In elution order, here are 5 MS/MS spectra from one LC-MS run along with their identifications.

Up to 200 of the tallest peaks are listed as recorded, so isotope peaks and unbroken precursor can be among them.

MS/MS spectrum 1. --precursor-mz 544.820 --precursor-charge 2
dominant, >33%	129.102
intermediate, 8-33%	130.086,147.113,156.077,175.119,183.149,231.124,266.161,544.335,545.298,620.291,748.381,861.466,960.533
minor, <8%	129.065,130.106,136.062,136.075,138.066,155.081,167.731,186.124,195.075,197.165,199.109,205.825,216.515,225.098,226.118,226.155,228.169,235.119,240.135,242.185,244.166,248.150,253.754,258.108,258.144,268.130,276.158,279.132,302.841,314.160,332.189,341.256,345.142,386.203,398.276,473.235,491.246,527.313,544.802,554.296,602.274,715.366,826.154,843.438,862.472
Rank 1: KVLKESQEK
Chance of being right: 99%
Bond coverage: 7 of 8
Labelled peaks: 129.102 [y1-H2O], 130.086 [y1-NH3], 130.106 [y1-H2O isotope], 147.113 [y1], 228.169 [b2], 258.144 [y2-H2O], 276.158 [y2], 341.256 [b3], 345.142 [int(ESQ)], 386.203 [y3-H2O], 473.235 [y4-H2O], 491.246 [y4], 602.274 [y5-H2O], 620.291 [y5], 748.381 [y6], 861.466 [y7], 862.472 [y7 isotope], 960.533 [y8]

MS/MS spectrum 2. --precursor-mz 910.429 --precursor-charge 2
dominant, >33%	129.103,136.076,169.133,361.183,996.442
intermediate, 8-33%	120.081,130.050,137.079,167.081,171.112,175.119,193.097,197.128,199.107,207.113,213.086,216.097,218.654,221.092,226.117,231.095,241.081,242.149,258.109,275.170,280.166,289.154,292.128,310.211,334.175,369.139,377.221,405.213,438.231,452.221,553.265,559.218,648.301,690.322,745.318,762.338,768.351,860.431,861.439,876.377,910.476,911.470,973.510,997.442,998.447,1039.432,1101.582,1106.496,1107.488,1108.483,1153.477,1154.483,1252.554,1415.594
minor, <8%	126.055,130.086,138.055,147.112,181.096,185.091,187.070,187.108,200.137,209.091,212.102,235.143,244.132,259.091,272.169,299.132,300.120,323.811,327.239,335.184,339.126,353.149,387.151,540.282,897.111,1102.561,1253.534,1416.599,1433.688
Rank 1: EEQPVLQPMSQDYGAK
Chance of being right: 99%
Bond coverage: 8 of 15
Labelled peaks: 129.103 [y1-H2O], 130.086 [y1-NH3], 136.076 [imm(Y)], 137.079 [imm(Y) isotope], 147.112 [y1], 200.137 [y2-H2O], 231.095 [a2], 241.081 [b2-H2O], 259.091 [b2], 275.170 [y3], 292.128 [int(YGA)], 310.211 [int(PVL)], 369.139 [b3-H2O], 387.151 [b3], 438.231 [y4], 553.265 [y5], 559.218 [int(PMSQD)], 768.351 [y7], 996.442 [y9], 997.442 [y9 isotope], 998.447 [y9 2nd isotope], 1106.496 [y10-H2O], 1107.488 [y10-NH3], 1108.483 [y10-NH3 isotope], 1433.688 [y13]

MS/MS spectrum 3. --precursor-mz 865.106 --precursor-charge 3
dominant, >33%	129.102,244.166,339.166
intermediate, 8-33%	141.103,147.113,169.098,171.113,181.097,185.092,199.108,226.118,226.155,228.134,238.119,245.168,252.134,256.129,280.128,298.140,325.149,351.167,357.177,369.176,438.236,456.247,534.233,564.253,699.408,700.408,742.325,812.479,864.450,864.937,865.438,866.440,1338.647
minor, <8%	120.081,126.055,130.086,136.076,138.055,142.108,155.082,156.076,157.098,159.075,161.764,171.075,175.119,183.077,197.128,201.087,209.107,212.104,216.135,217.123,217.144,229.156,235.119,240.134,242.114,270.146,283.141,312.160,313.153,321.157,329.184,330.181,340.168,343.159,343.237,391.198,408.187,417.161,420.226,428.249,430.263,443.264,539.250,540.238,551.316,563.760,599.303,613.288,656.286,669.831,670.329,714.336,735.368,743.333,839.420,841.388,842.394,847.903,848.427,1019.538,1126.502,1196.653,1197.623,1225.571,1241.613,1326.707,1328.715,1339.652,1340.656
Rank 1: [Acetyl]-ASPASTPPHSDAHVNGNVLPTASVPK
Chance of being right: 90%
Bond coverage: 10 of 25
Labelled peaks: 129.102 [y1-H2O], 130.086 [y1-NH3], 147.113 [y1], 183.077 [b2-H2O], 201.087 [b2], 226.155 [y2-H2O], 238.119 [int(SPA-H2O)], 244.166 [y2], 245.168 [y2 isotope], 256.129 [int(SPA)], 270.146 [a3], 280.128 [b3-H2O], 298.140 [b3], 343.159 [int(SPAS)], 343.237 [y3], 351.167 [b4-H2O], 357.177 [int(PAST)], 369.176 [b4], 430.263 [y4], 456.247 [int(PTASV)], 534.233 [int(PPHSD)], 539.250 [b6-H2O], 699.408 [y7], 700.408 [y7 isotope], 812.479 [y8], 1196.653 [y12]

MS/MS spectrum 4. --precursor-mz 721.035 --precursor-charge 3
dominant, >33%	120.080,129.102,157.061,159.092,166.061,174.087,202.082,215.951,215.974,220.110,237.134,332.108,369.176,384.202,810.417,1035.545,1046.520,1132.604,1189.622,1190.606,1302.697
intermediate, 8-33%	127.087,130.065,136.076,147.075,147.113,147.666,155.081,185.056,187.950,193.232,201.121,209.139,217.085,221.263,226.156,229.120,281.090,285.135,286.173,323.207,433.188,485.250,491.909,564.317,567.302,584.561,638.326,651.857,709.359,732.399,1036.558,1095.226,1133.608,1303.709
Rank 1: NSNSEDIVLGPPKTAFASASR
Chance of being right: 90%
Bond coverage: 8 of 20
Labelled peaks: 120.080 [imm(F)], 174.087 [a2], 185.056 [b2-NH3], 202.082 [b2], 323.207 [int(PPK)], 332.108 [int(SED)], 638.326 [y6], 651.857 [y13++], 709.359 [y7], 810.417 [y8], 1035.545 [y10], 1132.604 [y11], 1133.608 [y11 isotope], 1189.622 [y12], 1302.697 [y13], 1303.709 [y13 isotope]

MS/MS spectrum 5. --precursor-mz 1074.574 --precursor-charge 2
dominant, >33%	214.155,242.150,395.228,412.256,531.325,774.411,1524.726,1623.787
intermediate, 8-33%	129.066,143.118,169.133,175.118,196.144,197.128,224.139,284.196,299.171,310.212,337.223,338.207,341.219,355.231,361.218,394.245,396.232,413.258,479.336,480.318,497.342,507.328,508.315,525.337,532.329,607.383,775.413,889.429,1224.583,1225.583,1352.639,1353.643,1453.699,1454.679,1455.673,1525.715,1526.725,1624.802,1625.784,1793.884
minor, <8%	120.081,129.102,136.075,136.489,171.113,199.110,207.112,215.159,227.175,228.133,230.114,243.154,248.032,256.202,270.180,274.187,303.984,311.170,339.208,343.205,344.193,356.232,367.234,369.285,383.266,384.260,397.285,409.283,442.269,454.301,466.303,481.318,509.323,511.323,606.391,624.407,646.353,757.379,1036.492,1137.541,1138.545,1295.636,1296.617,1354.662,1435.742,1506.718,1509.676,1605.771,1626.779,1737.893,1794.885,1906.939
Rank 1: QILGIVATGASTFDQDGISVR
Chance of being right: 90%
Bond coverage: 18 of 20
Labelled peaks: 120.081 [imm(F)], 129.066 [int(GA)], 143.118 [int(LG-CO)], 171.113 [int(LG)], 175.118 [y1], 214.155 [a2], 215.159 [a2 isotope], 224.139 [b2-H2O], 227.175 [int(IL)], 230.114 [int(ATG)], 242.150 [b2], 243.154 [b2 isotope], 270.180 [int(GIV)], 274.187 [y2], 284.196 [int(ILG)], 337.223 [b3-H2O], 338.207 [b3-NH3], 339.208 [b3-NH3 isotope], 341.219 [int(GIVA)], 343.205 [y3-H2O], 344.193 [y3-NH3], 355.231 [b3], 356.232 [b3 isotope], 361.218 [y3], 383.266 [int(LGIV)], 384.260 [a4], 394.245 [b4-H2O], 395.228 [b4-NH3], 396.232 [b4-NH3 isotope], 412.256 [b4], 413.258 [b4 isotope], 497.342 [a5], 507.328 [b5-H2O], 508.315 [b5-NH3], 509.323 [b5-NH3 isotope], 525.337 [b5], 531.325 [y5], 532.329 [y5 isotope], 606.391 [b6-H2O], 607.383 [b6-NH3], 624.407 [b6], 646.353 [y6], 757.379 [y7-NH3], 774.411 [y7], 775.413 [y7 isotope], 889.429 [y8], 1036.492 [y9], 1137.541 [y10], 1138.545 [y10 isotope], 1224.583 [y11], 1225.583 [y11 isotope], 1295.636 [y12], 1352.639 [y13], 1353.643 [y13 isotope], 1453.699 [y14], 1506.718 [y15-H2O], 1524.726 [y15], 1605.771 [y16-H2O], 1623.787 [y16], 1624.802 [y16 isotope], 1793.884 [y18], 1794.885 [y18 isotope]

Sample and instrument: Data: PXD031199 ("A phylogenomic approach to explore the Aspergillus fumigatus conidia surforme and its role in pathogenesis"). Recorded for this sample: material: conidial surface peptides (trypsin shaving); medium: potato dextrose agar. Digestion protease: trypsin. Spectra from Q Exactive HF.